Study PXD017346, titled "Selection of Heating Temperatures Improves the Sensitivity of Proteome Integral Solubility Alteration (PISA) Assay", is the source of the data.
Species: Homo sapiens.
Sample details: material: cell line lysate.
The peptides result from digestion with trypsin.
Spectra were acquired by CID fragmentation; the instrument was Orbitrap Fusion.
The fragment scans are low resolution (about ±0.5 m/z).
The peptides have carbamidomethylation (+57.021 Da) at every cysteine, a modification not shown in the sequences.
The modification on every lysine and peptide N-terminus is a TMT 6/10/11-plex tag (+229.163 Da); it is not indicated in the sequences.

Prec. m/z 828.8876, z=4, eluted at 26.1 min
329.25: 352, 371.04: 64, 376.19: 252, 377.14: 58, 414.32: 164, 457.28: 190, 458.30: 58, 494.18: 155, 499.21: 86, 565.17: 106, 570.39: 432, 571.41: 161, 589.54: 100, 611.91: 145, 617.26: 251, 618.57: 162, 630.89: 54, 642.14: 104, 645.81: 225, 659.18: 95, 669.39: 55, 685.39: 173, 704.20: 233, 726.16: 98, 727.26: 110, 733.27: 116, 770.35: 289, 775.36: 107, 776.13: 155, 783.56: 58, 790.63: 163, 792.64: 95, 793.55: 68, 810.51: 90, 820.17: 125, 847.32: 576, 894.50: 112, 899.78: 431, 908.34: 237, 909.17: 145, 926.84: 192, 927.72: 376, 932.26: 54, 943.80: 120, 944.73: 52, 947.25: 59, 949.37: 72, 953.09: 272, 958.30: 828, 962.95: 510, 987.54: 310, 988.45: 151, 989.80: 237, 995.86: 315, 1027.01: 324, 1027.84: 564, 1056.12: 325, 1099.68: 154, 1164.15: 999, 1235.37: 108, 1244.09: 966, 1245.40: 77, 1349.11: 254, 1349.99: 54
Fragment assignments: 329.25 [y3 +PGR], 457.28 [y4 +Q], 617.26 [y5 +C], 414.32 [y7^2+ +PI], 987.54 [y8 +C], 494.18 [y8^2+], 630.89 [y11^2+ +GSE], 932.26 [y16^2+], 770.35 [b5], 589.54 [b9^2+], 645.81 [b10^2+ +L], 726.16 [b11^2+ +C], 790.63 [b12^2+ +E], 847.32 [b13^2+ +L], 926.84 [b14^2+ +C], 962.95 [b15^2+ +A], 1027.01 [b16^2+ +E], 1349.11 [b22^2+], 458.30 [y4 isotope], 988.45 [y8 isotope]
Matches:
1. AVLPCQHAALCELCAEGSECPICQPGR [99%]
Modifications: only the fixed ones; Chemical formula: C133[13C]4H223N40[15N]O44S5; Monoisotopic mass: 3311.5181 Da; Mass error: +1.0 ppm; Matched intensity: 32%; Cleavages seen: 14 of 26; Protein match: RING finger protein unkempt homolog (UNK, Q9C0B0); Protein's organism: Homo sapiens; Observed mass: 3311.521 Da